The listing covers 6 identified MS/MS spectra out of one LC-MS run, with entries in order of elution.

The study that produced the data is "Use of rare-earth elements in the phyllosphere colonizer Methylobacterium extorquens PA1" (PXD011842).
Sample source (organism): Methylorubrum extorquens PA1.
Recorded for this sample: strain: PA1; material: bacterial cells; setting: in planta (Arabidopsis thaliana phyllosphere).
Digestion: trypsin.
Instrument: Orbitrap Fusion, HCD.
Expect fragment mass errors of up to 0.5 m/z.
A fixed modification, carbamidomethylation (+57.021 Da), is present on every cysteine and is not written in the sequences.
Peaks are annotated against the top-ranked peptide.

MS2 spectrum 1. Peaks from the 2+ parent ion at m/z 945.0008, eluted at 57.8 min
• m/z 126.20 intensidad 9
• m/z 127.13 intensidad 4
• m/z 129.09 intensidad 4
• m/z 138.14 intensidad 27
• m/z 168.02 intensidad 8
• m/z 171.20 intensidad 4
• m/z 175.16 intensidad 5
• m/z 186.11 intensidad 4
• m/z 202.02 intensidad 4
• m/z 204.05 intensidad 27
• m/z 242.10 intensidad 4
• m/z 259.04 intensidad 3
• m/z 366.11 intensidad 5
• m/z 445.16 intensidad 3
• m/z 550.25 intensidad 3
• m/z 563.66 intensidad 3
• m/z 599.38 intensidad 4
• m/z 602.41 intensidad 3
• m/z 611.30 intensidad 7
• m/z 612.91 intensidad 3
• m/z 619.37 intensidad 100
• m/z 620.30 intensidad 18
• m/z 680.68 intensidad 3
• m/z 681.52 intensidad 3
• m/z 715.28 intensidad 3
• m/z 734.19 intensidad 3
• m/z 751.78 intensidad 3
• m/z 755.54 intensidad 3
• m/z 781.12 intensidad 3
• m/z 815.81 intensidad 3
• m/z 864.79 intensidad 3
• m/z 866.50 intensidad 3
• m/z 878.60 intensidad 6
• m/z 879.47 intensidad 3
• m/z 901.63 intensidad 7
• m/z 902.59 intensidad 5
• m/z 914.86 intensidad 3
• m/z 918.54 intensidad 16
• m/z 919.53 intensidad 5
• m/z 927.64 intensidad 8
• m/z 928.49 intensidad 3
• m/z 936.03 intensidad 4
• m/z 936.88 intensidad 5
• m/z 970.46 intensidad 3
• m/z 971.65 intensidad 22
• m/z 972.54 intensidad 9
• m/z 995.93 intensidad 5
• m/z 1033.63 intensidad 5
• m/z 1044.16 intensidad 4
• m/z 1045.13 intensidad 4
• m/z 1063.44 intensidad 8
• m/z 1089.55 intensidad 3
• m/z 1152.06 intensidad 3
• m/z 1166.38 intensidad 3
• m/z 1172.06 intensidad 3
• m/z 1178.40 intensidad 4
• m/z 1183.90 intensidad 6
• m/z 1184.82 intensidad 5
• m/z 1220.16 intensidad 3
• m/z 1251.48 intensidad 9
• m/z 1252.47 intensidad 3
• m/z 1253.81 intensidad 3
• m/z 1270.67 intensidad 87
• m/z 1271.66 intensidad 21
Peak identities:
  175.16 y1
  242.10 b2
  602.41 y5-NH3
  619.37 y5
  620.30 y5 13C
  918.54 y8
  919.53 y8 13C
  936.03 parent-H2O++
  971.65 b8
  972.54 b8 13C
  1033.63 y9
  1270.67 b11
ID: LQYPVRVDSPDPIYAR
Conf.: very likely, 90%
Calculated mass: 1887.9843 Da

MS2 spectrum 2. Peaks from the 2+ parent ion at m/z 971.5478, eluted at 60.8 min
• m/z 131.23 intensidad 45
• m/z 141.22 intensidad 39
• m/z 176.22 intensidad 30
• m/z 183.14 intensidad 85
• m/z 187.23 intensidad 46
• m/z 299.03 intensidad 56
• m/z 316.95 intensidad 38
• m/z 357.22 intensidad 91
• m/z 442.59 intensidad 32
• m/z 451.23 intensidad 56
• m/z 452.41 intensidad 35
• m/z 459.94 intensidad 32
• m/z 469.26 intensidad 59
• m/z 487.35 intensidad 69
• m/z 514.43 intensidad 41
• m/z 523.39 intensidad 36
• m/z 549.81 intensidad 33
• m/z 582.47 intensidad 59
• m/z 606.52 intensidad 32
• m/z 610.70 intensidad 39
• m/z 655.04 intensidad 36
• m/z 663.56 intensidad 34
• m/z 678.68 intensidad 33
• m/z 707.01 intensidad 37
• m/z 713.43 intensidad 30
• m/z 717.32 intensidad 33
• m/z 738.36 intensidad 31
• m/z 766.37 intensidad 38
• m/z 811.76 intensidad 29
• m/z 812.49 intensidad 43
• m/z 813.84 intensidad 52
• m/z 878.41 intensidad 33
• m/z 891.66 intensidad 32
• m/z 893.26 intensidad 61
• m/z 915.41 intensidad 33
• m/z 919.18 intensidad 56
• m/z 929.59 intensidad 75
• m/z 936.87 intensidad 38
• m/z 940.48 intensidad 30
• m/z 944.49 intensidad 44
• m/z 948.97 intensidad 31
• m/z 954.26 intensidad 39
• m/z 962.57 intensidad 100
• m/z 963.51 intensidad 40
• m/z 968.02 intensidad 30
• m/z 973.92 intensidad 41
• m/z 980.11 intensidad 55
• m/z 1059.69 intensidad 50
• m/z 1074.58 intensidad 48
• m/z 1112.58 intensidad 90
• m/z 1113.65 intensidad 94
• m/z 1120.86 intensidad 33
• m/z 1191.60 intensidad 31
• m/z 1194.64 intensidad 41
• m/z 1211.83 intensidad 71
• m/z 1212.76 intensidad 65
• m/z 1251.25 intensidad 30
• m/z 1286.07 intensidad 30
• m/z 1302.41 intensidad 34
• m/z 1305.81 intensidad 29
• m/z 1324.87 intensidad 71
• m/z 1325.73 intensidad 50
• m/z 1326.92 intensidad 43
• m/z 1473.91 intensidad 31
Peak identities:
  131.23 a2
  357.22 y3
  606.52 y11++
  713.43 b8-H2O
  812.49 y7
  813.84 y15++
  940.48 y8
  962.57 parent-H2O++
  1112.58 y10
  1211.83 y11
  1212.76 y11 13C
  1324.87 y12
  1325.73 y12 13C
ID: SASASTIIVGDKNVELPIK
Conf.: very likely, 90%
Calculated mass: 1941.0783 Da; Source protein: Citrate synthase (gltA, A0A1S1NWJ6); Residues: 2-20

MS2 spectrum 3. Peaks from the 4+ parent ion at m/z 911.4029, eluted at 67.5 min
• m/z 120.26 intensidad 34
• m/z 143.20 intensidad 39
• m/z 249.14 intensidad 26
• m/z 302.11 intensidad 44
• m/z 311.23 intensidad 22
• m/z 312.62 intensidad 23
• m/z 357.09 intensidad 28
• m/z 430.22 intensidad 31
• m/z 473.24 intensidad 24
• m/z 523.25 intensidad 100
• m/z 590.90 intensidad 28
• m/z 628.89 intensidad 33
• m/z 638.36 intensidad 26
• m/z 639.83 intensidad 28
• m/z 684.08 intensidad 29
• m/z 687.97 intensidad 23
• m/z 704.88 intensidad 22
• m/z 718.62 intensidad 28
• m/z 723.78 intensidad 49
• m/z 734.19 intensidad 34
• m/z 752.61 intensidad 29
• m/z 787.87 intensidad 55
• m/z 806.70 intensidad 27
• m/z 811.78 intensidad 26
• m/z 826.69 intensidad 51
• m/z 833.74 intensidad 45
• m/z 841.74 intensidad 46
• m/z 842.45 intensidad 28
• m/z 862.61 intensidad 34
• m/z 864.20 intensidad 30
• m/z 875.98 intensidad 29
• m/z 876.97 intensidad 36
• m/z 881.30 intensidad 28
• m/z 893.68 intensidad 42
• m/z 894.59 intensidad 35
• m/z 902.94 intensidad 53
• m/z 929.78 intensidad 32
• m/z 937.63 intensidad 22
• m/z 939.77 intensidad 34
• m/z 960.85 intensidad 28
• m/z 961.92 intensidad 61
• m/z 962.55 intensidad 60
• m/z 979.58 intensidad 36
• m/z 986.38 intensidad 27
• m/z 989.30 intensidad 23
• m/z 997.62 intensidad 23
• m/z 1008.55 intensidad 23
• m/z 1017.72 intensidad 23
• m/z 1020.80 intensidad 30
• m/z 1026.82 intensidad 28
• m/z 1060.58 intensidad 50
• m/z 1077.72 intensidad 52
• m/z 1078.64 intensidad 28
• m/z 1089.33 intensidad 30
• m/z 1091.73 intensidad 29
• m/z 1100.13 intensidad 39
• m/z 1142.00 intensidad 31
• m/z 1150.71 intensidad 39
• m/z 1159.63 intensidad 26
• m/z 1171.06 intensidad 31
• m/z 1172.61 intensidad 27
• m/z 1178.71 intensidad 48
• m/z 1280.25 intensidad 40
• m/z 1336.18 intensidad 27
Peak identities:
  120.26 imm F
  143.20 a2
  311.23 b4-H2O
  430.22 b5
  523.25 y4
  638.36 y5
  704.88 y13++
  826.69 y15++
  842.45 b9
  875.98 y16++
  937.63 b10-H2O
  961.92 y18++
  1017.72 y19-H2O++
  1026.82 y19++
  1077.72 y10
  1078.64 y10 13C
  1100.13 y20++
  1150.71 y21++
  1178.71 y11
  1280.25 y24++
ID: GLTGTDPEAIEGDSTFEGDVENETTPEGGVDPNHR
Conf.: near certain, 99%
Calculated mass: 3641.5878 Da; Source protein: Uncharacterized protein (BK022_08945, A0A1S1PAE2); Residues: 26-60

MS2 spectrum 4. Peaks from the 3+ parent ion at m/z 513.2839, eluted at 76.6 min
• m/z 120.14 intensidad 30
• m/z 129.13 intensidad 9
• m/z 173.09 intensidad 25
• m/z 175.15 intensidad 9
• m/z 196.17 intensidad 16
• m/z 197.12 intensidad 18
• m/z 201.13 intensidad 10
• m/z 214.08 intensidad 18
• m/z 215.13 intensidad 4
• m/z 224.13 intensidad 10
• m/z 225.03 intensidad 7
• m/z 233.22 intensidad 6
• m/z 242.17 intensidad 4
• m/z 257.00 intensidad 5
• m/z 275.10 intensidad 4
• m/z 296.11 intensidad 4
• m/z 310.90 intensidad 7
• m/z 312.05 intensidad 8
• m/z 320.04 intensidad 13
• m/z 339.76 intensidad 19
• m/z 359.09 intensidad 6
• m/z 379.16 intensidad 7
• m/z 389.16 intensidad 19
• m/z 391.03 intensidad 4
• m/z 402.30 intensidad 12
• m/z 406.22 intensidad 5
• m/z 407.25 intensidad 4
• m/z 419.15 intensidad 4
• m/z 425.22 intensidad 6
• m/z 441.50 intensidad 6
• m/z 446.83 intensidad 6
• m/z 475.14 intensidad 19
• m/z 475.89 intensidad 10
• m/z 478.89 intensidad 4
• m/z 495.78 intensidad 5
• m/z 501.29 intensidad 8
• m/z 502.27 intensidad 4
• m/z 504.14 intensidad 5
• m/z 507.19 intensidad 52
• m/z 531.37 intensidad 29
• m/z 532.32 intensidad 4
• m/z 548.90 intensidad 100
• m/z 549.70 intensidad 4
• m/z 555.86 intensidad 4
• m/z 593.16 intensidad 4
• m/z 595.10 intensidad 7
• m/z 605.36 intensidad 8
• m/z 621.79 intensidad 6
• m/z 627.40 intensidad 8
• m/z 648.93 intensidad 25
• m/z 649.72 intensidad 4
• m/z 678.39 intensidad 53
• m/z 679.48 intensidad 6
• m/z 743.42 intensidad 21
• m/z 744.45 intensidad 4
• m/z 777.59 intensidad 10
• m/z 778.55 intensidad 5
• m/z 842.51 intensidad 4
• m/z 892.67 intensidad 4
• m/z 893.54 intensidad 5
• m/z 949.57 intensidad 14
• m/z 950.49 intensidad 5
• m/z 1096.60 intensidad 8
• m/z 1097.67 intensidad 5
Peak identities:
  120.14 imm F
  175.15 y1
  224.13 b2-H2O
  242.17 b2
  339.76 y5++
  389.16 y6++
  402.30 y3
  425.22 b4-NH3
  446.83 y7++
  475.14 y8++
  507.19 parent-H2O+++
  531.37 y4
  532.32 y4 13C
  548.90 y9++
  605.36 y10++
  648.93 y11++
  678.39 y5
  679.48 y5 13C
  743.42 b7-H2O
  744.45 b7-H2O 13C
  777.59 y6
  778.55 y6 13C
  842.51 b8-H2O
  892.67 y7
  949.57 y8
  950.49 y8 13C
  1096.60 y9
  1097.67 y9 13C
ID: QLSLFGDVFEKVR
Conf.: near certain, 99%
Calculated mass: 1536.8300 Da; Source protein: Peptidase S41 (BK022_26465, A0A1S1NZK6); Residues: 42-54

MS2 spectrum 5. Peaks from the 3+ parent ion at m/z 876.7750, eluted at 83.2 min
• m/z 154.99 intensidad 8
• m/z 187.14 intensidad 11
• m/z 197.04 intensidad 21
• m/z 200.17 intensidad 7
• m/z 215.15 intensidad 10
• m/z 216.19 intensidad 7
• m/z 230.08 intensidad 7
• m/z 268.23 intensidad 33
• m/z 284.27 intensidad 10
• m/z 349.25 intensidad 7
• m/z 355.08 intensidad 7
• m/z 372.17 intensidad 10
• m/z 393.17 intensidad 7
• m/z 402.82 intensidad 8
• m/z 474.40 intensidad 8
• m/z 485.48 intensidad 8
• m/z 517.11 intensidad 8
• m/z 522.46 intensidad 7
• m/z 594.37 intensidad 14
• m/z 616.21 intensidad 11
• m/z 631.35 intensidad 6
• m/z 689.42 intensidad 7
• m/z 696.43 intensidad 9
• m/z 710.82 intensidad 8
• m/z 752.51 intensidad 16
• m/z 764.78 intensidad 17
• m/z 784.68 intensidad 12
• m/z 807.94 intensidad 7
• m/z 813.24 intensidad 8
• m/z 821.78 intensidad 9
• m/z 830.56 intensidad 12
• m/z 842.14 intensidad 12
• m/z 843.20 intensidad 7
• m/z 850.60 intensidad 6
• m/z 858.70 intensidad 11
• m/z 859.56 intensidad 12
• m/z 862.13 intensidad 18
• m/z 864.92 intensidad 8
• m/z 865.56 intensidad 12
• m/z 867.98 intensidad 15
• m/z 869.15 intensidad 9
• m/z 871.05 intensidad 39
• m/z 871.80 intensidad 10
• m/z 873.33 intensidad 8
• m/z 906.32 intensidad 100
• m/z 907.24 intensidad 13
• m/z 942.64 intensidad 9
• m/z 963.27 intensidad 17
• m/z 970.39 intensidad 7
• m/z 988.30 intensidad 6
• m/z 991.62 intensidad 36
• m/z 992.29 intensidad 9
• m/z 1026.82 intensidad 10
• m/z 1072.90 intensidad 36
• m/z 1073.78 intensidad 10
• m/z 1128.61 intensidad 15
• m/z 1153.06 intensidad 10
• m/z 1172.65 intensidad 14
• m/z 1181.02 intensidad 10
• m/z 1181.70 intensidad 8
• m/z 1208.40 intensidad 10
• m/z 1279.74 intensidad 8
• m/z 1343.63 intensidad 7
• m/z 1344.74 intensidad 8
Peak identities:
  187.14 a2
  197.04 b2-H2O
  215.15 b2
  268.23 b3-H2O
  631.35 b6-NH3
  764.78 y12++
  821.78 y13++
  871.05 parent-H2O+++
  906.32 y15++
  1072.90 y18++
  1172.65 b12
  1343.63 y10
ID: ITAAQYGIPADAIYGYDQWDRLK
Conf.: very likely, 90%
Calculated mass: 2627.3020 Da

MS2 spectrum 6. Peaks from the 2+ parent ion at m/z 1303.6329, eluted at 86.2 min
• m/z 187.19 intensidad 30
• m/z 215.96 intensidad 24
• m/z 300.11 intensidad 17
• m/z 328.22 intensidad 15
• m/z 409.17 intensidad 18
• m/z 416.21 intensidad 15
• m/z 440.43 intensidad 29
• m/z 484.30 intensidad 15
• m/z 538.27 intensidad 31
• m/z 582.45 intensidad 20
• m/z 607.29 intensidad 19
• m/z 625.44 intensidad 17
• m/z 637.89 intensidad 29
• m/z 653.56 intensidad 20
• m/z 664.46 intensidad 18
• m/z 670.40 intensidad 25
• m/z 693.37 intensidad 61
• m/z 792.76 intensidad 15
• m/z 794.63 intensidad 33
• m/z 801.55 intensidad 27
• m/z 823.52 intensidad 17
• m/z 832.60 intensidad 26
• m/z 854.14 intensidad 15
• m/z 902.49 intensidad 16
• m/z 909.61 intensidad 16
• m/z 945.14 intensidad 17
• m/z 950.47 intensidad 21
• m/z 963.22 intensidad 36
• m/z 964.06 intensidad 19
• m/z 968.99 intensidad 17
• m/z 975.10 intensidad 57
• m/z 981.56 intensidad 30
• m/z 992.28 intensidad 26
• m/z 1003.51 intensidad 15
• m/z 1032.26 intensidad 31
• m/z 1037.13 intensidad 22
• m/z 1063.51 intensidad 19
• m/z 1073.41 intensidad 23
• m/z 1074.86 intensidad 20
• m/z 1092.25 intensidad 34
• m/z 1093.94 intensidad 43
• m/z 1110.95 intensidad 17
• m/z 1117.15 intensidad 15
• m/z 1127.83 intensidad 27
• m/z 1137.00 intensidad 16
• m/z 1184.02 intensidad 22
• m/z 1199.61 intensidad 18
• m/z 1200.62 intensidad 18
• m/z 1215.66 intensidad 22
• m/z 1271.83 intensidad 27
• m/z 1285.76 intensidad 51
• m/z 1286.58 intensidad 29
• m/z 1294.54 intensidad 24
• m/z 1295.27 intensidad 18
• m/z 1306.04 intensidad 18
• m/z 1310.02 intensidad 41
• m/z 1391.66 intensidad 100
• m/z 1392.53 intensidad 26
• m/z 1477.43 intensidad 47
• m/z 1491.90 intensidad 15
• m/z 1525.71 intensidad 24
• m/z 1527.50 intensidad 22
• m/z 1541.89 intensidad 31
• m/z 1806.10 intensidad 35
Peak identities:
  582.45 b5-NH3
  670.40 b6
  693.37 y5
  794.63 y6
  801.55 b7
  902.49 b8
  1003.51 b9
  1215.66 b11
  1285.76 b12-NH3
  1286.58 b12-NH3 13C
  1391.66 y12
  1392.53 y12 13C
  1806.10 y16
ID: AWINNAMTTIVSPADQVTPEEYR
Conf.: very likely, 90%
Calculated mass: 2605.2483 Da